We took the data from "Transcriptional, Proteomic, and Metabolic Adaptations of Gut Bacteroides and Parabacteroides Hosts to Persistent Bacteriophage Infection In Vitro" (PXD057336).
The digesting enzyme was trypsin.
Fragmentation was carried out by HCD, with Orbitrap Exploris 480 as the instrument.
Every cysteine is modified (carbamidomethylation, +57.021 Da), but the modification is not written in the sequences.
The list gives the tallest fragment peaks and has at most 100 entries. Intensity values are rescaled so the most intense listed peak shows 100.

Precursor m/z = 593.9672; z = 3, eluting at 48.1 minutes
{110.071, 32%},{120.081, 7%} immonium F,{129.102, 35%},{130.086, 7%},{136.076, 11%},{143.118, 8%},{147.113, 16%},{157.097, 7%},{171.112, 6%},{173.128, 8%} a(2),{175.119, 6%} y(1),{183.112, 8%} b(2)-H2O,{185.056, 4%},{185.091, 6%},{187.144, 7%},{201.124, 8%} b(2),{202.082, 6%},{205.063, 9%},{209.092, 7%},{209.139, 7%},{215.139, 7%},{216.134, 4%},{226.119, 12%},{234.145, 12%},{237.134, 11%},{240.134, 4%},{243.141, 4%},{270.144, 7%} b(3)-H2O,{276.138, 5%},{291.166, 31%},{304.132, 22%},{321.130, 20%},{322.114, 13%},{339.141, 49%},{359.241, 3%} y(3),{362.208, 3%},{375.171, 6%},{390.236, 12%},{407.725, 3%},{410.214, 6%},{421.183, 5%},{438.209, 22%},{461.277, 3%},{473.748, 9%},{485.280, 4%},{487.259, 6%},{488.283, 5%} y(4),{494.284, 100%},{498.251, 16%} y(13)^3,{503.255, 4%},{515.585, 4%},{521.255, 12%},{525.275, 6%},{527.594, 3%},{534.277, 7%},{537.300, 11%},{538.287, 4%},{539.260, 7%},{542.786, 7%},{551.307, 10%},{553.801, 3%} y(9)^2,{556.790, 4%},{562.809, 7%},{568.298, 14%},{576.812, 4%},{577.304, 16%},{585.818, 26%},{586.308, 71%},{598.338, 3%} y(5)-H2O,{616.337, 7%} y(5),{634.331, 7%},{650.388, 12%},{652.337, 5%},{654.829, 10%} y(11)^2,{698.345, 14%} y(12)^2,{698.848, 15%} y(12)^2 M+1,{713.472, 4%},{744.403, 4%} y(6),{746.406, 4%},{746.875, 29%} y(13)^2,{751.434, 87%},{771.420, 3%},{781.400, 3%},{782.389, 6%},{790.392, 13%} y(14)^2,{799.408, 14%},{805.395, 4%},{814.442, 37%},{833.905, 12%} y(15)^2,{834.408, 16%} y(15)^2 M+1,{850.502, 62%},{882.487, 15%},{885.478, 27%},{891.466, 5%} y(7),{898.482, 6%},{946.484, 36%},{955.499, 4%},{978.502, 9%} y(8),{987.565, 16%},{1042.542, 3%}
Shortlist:
* LSSPSSDKSFQQEIAR (confidence 90%)
Elemental formula: C75H122N22O28
Calculated mass: 1778.8799 Da
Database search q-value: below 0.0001
Measured neutral mass: 1778.880 Da
Residues whose order the peaks leave open: S6-D7, I14-A15
Probable second peptide in the scan: SNHVTLFVGSK (2+, m/z 594.82): y(1) = 147.113, b(2) = 202.082, y(2) = 234.145, y(3) = 291.166, b(3) = 339.141, y(4) = 390.236, b(4) = 438.209, y(5) = 537.300, b(5) = 539.260, y(6) = 650.388, b(6) = 652.337, y(7) = 751.434, b(7) = 799.408, y(8) = 850.502, b(8) = 898.482, b(9) = 955.499, y(9) = 987.565